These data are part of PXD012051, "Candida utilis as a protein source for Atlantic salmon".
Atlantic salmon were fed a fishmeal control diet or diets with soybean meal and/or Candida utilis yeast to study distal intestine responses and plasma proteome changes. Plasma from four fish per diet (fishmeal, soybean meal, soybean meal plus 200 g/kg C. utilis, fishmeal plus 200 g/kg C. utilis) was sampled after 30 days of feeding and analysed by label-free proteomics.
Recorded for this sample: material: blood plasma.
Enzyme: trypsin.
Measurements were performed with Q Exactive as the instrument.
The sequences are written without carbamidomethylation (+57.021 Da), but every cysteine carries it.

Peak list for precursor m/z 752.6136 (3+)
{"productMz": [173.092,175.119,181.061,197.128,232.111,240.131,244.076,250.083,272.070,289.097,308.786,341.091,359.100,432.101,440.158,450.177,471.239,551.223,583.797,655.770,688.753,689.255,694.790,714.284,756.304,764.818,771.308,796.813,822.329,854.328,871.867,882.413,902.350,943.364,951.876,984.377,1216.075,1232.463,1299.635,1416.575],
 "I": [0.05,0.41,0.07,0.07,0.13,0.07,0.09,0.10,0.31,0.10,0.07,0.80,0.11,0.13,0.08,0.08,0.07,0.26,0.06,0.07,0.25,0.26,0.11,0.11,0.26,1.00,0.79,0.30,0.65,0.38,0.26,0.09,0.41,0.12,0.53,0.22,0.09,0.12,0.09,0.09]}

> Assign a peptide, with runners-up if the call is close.
* ECCVDGM(+15.99)RDNTMGYTCDR	99%

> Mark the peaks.
175.119 y1+, 272.070 b2-H2O+, 432.101 b3-H2O+, 450.177 y3+, 551.223 y4+, 694.790 y11++, 714.284 y5+, 764.818 y13-CH4SO++, 771.308 y6+, 796.813 y13++, 822.329 y14-CH4SO++, 854.328 y14++, 902.350 y7+, 1232.463 y10+

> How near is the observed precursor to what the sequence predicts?
Error in ppm: +0.9 (calculated m/z 752.6129).

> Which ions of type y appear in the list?
y1, y3, y4, y5, y6, y7, y10, y11, y13 and y14.

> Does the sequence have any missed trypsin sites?
Missed sites: 1, after R8.